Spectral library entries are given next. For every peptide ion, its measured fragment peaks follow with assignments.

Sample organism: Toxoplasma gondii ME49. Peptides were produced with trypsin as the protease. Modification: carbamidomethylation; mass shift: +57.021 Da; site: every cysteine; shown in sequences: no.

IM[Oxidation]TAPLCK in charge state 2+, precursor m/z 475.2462
```
• [147.1130:13] (y1)
• [155.0820:3]
• [157.1330:3]
• [159.0760:3]
• [169.1330:10]
• [173.1280:4]
• [175.1190:8]
• [180.1020:56]
• [197.1290:5] (b2-64)
• [201.1230:8]
• [215.1390:4]
• [227.1180:3]
• [231.0840:3]
• [233.1330:3] (a2)
• [240.1340:4]
• [240.6040:2]
• [244.1000:8]
• [246.1810:5]
• [249.0900:6] (internal M[Oxidation]T)
• [250.1180:5]
• [257.1610:7]
• [258.1450:13]
• [259.1440:3] (y4^2)
• [261.1270:35] (b2)
• [267.9600:3]
• [275.1710:17]
• [289.1330:3] (y2-18)
• [289.2060:4]
• [298.1770:3] (b3-64)
• [299.1650:2]
• [307.1430:19] (y2)
• [312.1780:3]
• [320.1270:2] (internal M[Oxidation]TA)
• [329.1820:7]
• [336.6900:2]
• [344.1630:4] (b3-18)
• [360.4310:2]
• [362.1750:8] (b3)
• [364.1870:5]
• [371.1750:6] (internal PLC)
• [377.6990:4]
• [381.4470:2]
• [386.7030:5] (y7-64^2)
• [399.2090:2]
• [400.2430:3]
• [405.2230:4]
• [406.7190:3]
• [409.6980:18] (y7-18^2)
• [415.2010:5] (b4-18)
• [416.7240:3]
• [418.2120:4]
• [418.7050:8] (y7^2)
• [420.2280:3] (y3)
• [421.2330:4]
• [422.2050:2]
• [422.2290:3]
• [424.7540:2]
• [426.8830:2]
• [433.2120:5] (b4)
• [434.2420:6]
• [440.2500:2]
• [443.2470:24] (parent-64^2)
• [448.2590:4]
• [453.1990:3]
• [457.2760:7]
• [458.2520:4]
• [463.2320:2]
• [464.6320:3]
• [466.2410:10] (parent-18^2)
• [466.7590:4]
• [470.3080:3]
• [471.8400:2]
• [480.4900:3]
• [486.2380:3]
• [499.2710:4] (y4-18)
• [514.2510:3]
• [517.2800:63] (y4)
• [518.7550:3]
• [520.2650:4]
• [543.2620:4]
• [547.2810:3]
• [553.6120:2]
• [570.3070:3]
• [575.8210:8]
• [577.9530:2]
• [582.7890:2]
• [588.3170:20] (y5)
• [589.8170:11]
• [609.9730:3]
• [613.3180:2]
• [671.3550:8] (y6-18)
• [672.3770:10]
• [689.3650:100] (y6)
• [691.3560:3]
• [692.3690:2]
• [699.3490:3]
• [735.3270:5]
• [772.4020:10] (y7-64)
• [818.3910:10] (y7-18)
• [836.4010:32] (y7)
```
Estimated confidence: secure, 99%